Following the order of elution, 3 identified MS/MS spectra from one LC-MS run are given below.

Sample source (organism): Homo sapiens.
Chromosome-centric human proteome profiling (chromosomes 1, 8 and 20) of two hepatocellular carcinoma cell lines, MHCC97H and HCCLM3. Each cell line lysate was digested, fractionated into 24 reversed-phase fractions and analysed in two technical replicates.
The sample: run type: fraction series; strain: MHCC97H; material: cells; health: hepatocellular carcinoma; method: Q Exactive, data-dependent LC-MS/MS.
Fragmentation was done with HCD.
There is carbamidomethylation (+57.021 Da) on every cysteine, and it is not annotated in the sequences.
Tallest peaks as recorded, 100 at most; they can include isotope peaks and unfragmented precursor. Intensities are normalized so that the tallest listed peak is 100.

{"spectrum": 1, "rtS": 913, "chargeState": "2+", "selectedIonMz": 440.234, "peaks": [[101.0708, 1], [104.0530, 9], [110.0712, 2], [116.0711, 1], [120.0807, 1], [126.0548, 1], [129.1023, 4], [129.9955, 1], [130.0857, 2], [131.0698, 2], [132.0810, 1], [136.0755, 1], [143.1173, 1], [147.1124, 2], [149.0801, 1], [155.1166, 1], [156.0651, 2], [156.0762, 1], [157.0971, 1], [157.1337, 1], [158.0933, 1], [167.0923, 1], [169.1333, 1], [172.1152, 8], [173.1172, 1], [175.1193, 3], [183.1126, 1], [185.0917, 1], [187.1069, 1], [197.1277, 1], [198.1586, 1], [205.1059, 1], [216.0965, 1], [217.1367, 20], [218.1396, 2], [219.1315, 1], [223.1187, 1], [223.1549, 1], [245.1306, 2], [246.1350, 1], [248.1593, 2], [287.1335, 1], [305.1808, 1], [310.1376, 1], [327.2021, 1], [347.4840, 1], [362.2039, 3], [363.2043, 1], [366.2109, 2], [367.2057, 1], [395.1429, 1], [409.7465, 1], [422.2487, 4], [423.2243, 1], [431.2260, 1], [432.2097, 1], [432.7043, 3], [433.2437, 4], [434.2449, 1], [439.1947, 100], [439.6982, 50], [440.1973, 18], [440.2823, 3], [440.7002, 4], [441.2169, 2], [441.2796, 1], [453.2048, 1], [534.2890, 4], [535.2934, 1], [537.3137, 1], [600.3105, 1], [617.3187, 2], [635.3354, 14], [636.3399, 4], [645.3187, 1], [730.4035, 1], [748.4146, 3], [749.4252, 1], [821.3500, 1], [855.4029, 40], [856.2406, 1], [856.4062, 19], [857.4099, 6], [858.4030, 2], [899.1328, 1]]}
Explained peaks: imm. M = 104.0530; y1-H2O+ = 129.1023; y1-NH3+ = 130.0857; y1+ = 147.1124; int(GGT) = 216.0965; a2+ = 217.1367; a2+ M+1 = 218.1396; b2+ = 245.1306; b2+ M+1 = 246.1350; y2+ = 248.1593; int(TAGG) = 287.1335; y3+ = 305.1808; y4+ = 362.2039; y4+ M+1 = 363.2043; precursor-H2O++ = 431.2260; y5+ = 433.2437; y5+ M+1 = 434.2449; y6+ = 534.2890; y6+ M+1 = 535.2934; y7-H2O+ = 617.3187; y7+ = 635.3354; y7+ M+1 = 636.3399; y8-H2O+ = 730.4035; y8+ = 748.4146
Putative IDs:
1) MLTTAGGTK (very strong, 99%)
Theoretical neutral mass: 878.4532 Da | Share of listed intensity explained: 22% | Neutral mass: 878.453 Da

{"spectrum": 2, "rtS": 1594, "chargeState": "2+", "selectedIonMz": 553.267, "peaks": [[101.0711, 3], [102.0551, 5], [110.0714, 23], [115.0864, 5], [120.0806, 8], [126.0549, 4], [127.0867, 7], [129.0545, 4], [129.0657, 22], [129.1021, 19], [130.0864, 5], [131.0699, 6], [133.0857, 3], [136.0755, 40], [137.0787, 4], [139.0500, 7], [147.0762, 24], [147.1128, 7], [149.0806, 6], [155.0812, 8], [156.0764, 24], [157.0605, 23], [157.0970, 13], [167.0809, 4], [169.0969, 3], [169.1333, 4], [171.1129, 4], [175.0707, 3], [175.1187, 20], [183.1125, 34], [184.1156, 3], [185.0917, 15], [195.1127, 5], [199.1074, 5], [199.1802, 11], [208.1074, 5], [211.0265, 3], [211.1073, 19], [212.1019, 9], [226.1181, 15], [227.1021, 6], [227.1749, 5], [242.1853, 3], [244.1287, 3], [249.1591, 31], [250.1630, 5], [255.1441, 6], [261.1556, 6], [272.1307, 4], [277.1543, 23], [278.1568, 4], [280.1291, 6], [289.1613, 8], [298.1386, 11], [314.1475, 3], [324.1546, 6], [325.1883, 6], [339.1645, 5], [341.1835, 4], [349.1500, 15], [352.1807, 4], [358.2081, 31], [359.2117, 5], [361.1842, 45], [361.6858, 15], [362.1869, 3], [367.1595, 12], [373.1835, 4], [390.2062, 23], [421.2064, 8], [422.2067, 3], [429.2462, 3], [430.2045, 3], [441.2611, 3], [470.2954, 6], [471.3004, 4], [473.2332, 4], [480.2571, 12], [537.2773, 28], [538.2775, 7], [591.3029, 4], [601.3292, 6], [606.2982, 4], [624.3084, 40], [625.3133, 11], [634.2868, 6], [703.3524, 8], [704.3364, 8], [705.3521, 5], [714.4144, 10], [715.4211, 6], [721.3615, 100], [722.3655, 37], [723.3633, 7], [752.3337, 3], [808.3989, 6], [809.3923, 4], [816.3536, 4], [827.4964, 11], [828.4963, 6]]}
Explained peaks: imm. Q = 101.0711; imm. F = 120.0806; y1+ = 175.1187; a2+ = 183.1125; a2+ M+1 = 184.1156; b2+ = 211.1073; b3-H2O+ = 280.1291; y2+ = 289.1613; b3+ = 298.1386; y6-H2O++ = 352.1807; y6++ = 361.1842; y6++ M+1 = 361.6858; y6++ M+2 = 362.1869; b4-H2O+ = 367.1595; y3-NH3+ = 373.1835; y3+ = 390.2062; y4+ = 537.2773; y4+ M+1 = 538.2775; y5-H2O+ = 606.2982; y5+ = 624.3084; y5+ M+1 = 625.3133; y6-H2O+ = 703.3524; y6-NH3+ = 704.3364; y6+ = 721.3615; y6+ M+1 = 722.3655; y6+ M+2 = 723.3633; y7+ = 808.3989
Putative IDs:
1) [Gln->pyro-Glu]-QVSSPSFTNR (very strong, 99%)
Theoretical neutral mass: 1104.5200 Da | Share of listed intensity explained: 43% | Neutral mass: 1104.519 Da
Probable second peptide in the scan: YLILKDPNK (2+), giving y1+ = 147.1128; y2+ = 261.1556; b2+ = 277.1543; y3+ = 358.2081; y4+ = 473.2332; y5+ = 601.3292; y6+ = 714.4144; y7+ = 827.4964

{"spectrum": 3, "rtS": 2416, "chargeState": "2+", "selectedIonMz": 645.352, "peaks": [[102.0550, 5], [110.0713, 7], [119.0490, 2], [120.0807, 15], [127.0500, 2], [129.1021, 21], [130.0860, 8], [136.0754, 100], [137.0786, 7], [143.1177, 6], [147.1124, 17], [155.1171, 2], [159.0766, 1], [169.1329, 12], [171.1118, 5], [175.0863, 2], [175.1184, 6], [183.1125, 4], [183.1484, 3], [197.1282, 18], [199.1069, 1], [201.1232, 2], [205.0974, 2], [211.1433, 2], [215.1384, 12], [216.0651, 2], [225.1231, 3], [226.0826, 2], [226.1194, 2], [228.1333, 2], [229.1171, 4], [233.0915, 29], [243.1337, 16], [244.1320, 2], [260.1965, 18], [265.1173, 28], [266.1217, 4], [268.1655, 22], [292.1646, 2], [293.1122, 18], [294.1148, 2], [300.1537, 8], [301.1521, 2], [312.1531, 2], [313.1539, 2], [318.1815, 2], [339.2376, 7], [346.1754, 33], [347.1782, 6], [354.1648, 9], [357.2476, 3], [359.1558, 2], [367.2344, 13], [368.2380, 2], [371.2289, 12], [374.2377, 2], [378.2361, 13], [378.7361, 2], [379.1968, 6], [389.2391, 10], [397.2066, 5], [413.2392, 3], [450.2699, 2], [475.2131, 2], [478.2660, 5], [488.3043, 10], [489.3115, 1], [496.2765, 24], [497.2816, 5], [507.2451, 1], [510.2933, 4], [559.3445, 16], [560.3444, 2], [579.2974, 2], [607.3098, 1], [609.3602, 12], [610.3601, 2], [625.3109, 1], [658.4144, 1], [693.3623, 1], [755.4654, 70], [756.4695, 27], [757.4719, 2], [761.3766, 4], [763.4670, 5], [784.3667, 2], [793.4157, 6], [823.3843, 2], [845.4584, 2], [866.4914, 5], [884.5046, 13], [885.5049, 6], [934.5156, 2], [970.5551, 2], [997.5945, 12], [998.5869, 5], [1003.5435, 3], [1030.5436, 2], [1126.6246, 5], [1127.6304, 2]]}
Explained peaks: imm. E = 102.0550; y1-H2O+ = 129.1021; y1-NH3+ = 130.0860; imm. Y = 136.0754; imm. Y M+1 = 137.0786; int(VA-CO) = 143.1177; y1+ = 147.1124; int(PV-CO) = 169.1329; int(VA) = 171.1118; int(SL-H2O) = 183.1125; int(PV) = 197.1282; int(SL) = 201.1232; int(LE-CO) = 215.1384; int(LE-H2O) = 225.1231; int(VE) = 229.1171; int(LE) = 243.1337; y2+ = 260.1965; a2+ = 265.1173; a2+ M+1 = 266.1217; int(PVA) = 268.1655; b2+ = 293.1122; b2+ M+1 = 294.1148; int(AVE) = 300.1537; int(PVAV) = 367.2344; int(PVAV) M+1 = 368.2380; y3-H2O+ = 371.2289; y7++ = 378.2361; y7++ M+1 = 378.7361; y3+ = 389.2391; int(EPVA) = 397.2066; int(AVEL) = 413.2392; y4+ = 488.3043; y4+ M+1 = 489.3115; int(PVAVE) = 496.2765; int(PVAVE) M+1 = 497.2816; y5+ = 559.3445; y5+ M+1 = 560.3444; int(PVAVEL) = 609.3602; int(PVAVEL) M+1 = 610.3601; y6+ = 658.4144; y7+ = 755.4654; y7+ M+1 = 756.4695; y7+ M+2 = 757.4719; y8-H2O+ = 866.4914; y8+ = 884.5046; y8+ M+1 = 885.5049; y9+ = 997.5945
Putative IDs:
1) [Acetyl]-YSLEPVAVELK (very strong, 99%)
Theoretical neutral mass: 1288.6915 Da | Share of listed intensity explained: 73% | Neutral mass: 1288.689 Da